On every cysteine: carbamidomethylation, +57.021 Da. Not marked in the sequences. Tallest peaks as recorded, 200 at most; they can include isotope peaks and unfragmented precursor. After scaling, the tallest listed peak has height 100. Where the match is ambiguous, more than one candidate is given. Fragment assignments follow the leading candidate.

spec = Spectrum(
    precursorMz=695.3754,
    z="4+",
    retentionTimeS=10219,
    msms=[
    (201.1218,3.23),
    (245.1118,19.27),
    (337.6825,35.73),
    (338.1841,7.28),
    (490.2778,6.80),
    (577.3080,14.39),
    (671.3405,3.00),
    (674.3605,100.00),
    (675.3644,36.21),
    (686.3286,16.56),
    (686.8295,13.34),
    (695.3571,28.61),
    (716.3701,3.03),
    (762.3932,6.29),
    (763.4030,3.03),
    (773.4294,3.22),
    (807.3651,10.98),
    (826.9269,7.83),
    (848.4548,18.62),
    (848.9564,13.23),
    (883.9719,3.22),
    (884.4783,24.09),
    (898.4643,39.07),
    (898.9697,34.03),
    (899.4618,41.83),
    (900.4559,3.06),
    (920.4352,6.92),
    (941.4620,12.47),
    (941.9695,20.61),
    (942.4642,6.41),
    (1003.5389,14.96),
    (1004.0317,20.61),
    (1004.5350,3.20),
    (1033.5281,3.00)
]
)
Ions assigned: 337.6825 = y6^2, 338.1841 = y6^2+i, 490.2778 = y4, 577.3080 = y5, 671.3405 = b7, 674.3605 = y6, 675.3644 = y6+i, 773.4294 = y7, 848.4548 = y15^2, 848.9564 = y15^2+i, 883.9719 = y16^2, 898.4643 = b17^2, 898.9697 = b17^2+i, 899.4618 = b9, 1003.5389 = b19^2, 1004.0317 = b19^2+i, 1004.5350 = b19^2+2i
Sequences that fit:
1. KATNGQALDLAAVEREQPLVPSFAPR (confidence 90%)
Modifications: none; Molecular formula: C122H200N36O38; Bonds covered: 9 of 25; Taxon: Pseudomonas putida; Measured neutral mass: 2777.472 Da

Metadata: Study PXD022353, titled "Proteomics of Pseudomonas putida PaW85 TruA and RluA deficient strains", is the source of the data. In terms of species, the sample is from Pseudomonas putida KT2440. Sample conditions: strain: PaW85 (KT2440 isogenic); material: whole cells; genotype: rluA deletion; medium: M9 glucose + casamino acids; time: mid-log phase. Peptides were generated by digestion with trypsin. The peptides were measured on LTQ Orbitrap XL.